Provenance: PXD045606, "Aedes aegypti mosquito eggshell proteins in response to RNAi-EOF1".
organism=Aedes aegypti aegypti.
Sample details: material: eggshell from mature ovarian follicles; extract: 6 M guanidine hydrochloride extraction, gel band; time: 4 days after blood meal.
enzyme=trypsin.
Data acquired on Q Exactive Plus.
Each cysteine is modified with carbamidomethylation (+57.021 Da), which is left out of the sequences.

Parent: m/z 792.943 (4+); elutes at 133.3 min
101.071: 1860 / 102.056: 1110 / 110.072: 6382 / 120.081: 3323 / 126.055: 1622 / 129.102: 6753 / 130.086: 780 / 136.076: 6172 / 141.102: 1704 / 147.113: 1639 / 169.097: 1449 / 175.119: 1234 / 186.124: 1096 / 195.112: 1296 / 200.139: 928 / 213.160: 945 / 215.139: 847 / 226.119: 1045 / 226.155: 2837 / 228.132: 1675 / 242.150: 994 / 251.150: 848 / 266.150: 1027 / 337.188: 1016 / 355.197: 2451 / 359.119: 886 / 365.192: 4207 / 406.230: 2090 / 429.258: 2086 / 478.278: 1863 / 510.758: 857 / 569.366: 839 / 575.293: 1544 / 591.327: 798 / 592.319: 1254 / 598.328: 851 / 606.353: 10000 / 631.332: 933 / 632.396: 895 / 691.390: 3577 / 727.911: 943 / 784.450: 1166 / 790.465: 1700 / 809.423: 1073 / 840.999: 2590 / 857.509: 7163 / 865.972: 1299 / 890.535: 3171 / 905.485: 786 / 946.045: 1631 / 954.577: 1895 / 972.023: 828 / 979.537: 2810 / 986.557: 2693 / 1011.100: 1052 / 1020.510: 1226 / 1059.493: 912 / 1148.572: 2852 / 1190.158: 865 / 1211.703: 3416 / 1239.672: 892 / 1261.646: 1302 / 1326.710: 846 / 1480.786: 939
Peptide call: INHINVVDDQLQVLLKDPKEPQLITGTK (secure)
Intensity explained: 79%
Cleavages seen: 21 of 27
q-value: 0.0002
Residues the ladder does not order: I1-N2, P18-K19, P21-Q22, T25-T27
Peak labels:
immonium Q	101.071
immonium E	102.056
immonium H	110.072
y1-H2O	129.102
y1-NH3	130.086
y1	147.113
a2	200.139
internal-VL	213.160
internal-IT	215.139
internal-PQ	226.119
internal-PK	226.155
b2	228.132
internal-QL	242.150
internal-HI	251.150
b6-H2O++	337.188
internal-PKE	355.197
internal-DDQ	359.119
b3	365.192
y4	406.230
y8++	429.258
b4	478.278
b9++	510.758
b5-NH3	575.293
b5	592.319
y11++	606.353
b11++	631.332
y6	632.396
b6	691.390
y13++	727.911
y14++	784.450
b7	790.465
y15++	840.999
y8	857.509
y16++	890.535
b8	905.485
y17-NH3++	946.045
y17++	954.577
b17++	979.537
y9	986.557
y18++	1011.100
b9	1020.510
b10	1148.572
y21++	1190.158
y11	1211.703
y22++	1239.672
b11	1261.646
y12	1326.710